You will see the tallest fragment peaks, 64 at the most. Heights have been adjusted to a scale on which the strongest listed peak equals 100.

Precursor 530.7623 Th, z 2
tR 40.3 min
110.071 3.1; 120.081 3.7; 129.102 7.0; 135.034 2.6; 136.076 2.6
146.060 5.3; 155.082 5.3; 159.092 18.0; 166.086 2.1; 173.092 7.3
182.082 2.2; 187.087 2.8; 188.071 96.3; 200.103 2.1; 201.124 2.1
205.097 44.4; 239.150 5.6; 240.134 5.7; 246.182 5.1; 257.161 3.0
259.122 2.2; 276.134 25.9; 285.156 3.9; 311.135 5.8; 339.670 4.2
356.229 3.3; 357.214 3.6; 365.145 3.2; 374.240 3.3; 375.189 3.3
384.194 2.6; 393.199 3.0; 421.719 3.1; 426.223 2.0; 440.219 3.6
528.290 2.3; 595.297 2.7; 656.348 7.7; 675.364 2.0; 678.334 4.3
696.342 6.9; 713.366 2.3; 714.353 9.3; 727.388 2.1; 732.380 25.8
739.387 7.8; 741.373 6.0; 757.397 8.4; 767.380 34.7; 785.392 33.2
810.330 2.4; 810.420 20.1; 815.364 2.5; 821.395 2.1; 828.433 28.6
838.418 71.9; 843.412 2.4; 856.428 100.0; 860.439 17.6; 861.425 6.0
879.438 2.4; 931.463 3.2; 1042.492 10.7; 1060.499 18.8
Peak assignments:
y1: 205.10
y2: 276.13
y6: 675.36
y7: 732.38
y8: 860.44
b7: 714.35
b8: 785.39
b8++: 393.20
b9: 856.43
y1-H2O: 187.09
y8-NH3: 843.41
y8-H2O++: 421.72
b3-H2O: 311.14
b6-H2O: 595.30
b7-H2O: 696.34
b8-H2O: 767.38
b8-H2O++: 384.19
b9-H2O: 838.42
a2: 173.09
a8: 757.40
a9: 828.43
internal AQ: 200.10
Imm-W: 159.09
First choice: EAQGRATAAW
Posterior probability: 0.99
Mods: none | Explained intensity: 62% | Observed mass: 1059.510 Da

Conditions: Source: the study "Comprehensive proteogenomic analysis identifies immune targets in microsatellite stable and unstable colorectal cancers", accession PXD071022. Sample source (organism): Homo sapiens. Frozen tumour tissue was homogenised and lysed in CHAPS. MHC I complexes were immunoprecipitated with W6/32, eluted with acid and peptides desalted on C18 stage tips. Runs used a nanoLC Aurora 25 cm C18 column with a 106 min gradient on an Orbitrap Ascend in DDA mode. Recorded for this sample: material: primary tumor tissue (large intestine); clinical group: colorectal adenocarcinoma; extract: HLA class I peptides (W6/32 immunoprecipitation). Measurement was carried out with no protease digestion. The spectra were recorded on Orbitrap Ascend.